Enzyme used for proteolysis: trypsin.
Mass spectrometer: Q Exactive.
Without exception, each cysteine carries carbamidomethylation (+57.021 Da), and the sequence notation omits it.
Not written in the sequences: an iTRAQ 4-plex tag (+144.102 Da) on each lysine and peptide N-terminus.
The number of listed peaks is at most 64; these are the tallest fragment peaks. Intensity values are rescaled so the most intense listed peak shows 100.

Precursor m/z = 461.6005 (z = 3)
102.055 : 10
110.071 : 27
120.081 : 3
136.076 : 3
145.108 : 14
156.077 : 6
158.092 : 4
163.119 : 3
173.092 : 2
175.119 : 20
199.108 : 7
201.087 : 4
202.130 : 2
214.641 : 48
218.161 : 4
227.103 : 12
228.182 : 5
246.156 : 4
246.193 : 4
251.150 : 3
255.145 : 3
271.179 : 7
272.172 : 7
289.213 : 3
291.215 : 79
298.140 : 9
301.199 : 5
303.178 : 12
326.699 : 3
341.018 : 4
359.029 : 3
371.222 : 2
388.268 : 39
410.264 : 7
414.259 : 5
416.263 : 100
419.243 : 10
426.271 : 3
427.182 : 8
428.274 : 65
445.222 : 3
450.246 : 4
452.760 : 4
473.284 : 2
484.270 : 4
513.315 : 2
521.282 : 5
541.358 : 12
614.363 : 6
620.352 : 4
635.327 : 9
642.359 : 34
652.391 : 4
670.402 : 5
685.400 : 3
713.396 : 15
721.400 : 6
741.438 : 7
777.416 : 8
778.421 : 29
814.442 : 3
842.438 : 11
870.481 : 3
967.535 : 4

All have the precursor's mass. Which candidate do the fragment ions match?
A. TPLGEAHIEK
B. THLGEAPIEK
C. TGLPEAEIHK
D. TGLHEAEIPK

Answer: C
Looking at matched b and y ions, we get 9 for A, 2 for B, 17 for C and 7 for D.

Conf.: 0.99
Peaks accounted for: 102.055 immonium E, 110.071 immonium H, 145.108 whole tag, 173.092 internal EA-CO, 199.108 internal PE-CO, 201.087 internal EA, 214.641 y2 2+, 218.161 a1, 227.103 internal PE, 246.156 b1, 251.150 internal IH, 291.215 y1, 298.140 internal PEA, 303.178 b2, 326.699 y4-H2O 2+, 371.222 y5 2+, 388.268 a3, 410.264 y2-H2O, 416.263 b3, 427.182 internal PEAE, 428.274 y2, 484.270 y7 2+, 513.315 b4, 541.358 y3, 614.363 a5, 642.359 b5, 652.391 y4-H2O, 670.402 y4, 685.400 a6, 713.396 b6, 741.438 y5, 814.442 a7, 842.438 b7, 870.481 y6, 967.535 y7